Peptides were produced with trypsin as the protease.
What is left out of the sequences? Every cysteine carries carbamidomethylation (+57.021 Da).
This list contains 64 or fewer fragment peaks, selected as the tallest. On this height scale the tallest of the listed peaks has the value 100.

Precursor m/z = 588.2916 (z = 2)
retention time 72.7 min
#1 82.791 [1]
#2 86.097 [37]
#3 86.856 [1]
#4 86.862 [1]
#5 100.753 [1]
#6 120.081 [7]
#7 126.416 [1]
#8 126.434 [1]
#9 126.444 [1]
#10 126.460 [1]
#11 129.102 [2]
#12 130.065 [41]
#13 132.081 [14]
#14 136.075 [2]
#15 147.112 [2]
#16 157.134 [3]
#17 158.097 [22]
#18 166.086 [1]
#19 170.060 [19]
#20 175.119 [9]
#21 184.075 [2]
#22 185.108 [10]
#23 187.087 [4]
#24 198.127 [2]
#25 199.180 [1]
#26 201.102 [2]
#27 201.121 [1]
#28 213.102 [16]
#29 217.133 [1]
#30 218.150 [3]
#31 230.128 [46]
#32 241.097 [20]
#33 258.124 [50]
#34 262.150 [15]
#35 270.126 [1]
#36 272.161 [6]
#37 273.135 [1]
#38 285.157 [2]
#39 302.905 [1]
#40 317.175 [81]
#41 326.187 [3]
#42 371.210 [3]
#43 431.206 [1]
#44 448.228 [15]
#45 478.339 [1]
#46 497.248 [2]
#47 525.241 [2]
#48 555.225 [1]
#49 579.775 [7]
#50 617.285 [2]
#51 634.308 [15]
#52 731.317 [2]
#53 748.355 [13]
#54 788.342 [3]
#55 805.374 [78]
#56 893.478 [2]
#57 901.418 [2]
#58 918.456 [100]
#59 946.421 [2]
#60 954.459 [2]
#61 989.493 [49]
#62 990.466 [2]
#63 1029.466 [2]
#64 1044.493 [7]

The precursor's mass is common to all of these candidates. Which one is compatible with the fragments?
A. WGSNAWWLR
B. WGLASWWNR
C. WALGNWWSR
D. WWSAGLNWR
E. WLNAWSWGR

Candidate C.

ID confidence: high, 99%
Fragment matches:
| m/z | ion |
|---|---|
| 86.097 | imm. L/I |
| 175.119 | y_1 |
| 230.128 | a_2 |
| 258.124 | b_2 |
| 262.150 | y_2 |
| 285.157 | internal LGN |
| 371.210 | b_3 |
| 431.206 | y_3-NH3 |
| 448.228 | y_3 |
| 525.241 | b_5-NH3 |
| 579.775 | precursor-NH3^2 |
| 617.285 | y_4-NH3 |
| 634.308 | y_4 |
| 748.355 | y_5 |
| 788.342 | y_6-NH3 |
| 805.374 | y_6 |
| 918.456 | y_7 |
| 989.493 | y_8 |